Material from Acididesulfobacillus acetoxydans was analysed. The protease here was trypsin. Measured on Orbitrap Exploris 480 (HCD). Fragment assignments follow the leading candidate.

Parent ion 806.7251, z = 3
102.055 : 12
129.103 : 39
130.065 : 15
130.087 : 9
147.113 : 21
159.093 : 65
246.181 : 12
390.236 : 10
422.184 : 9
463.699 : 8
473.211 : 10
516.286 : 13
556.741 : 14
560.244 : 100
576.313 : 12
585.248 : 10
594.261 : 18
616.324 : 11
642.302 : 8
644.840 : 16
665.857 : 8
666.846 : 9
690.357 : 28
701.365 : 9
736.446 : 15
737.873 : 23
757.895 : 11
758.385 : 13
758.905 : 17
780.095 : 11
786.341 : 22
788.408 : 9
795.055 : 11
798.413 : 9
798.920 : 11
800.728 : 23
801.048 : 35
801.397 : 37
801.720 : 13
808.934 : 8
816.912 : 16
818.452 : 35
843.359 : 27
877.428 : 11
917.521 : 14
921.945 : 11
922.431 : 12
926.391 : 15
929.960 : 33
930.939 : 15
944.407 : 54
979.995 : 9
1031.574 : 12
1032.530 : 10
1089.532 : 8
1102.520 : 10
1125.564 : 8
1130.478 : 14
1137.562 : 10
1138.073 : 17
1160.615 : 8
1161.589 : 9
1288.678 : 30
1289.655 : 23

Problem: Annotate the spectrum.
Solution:
b6: 560.244
imm W: 159.093
b10: 944.407
y1-H2O: 129.103
prec-NH3^3: 801.048
y7: 818.452
y17^2: 929.960
y12: 1288.678
y6: 690.357
b9: 843.359
prec-H2O^3: 800.728
y13^2: 737.873
b8: 786.341
y1: 147.113
b12^2: 594.261
y15^2: 816.912
y12^2: 644.840
b10-H2O: 926.391
b11-H2O^2: 556.741
y8: 917.521
b11: 1130.478
y9^2: 516.286
y5: 576.313
y2: 246.181
y9: 1031.574
imm E: 102.055
y11^2: 616.324
y4: 390.236
b12-H2O^2: 585.248
y1-NH3: 130.087
y14^2: 788.408
b9^2: 422.184
b10-H2O^2: 463.699
y10: 1160.615

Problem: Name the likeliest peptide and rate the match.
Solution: RGGSSDPEGTWGAENVKNWGSVK, 99%

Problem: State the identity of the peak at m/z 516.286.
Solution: mz=516.286; ion=y9^2; description=the last 9 residues (NVKNWGSVK), charge 2+

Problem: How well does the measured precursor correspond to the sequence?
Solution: The calculated m/z is 806.7193, so the error is +7.2 ppm.

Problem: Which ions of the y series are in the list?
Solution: y1, y2, y4, y5, y6, y7, y8, y9, y10, y11, y12, y13, y14, y15 and y17.

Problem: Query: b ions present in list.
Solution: b6, b8, b9, b10, b11 and b12.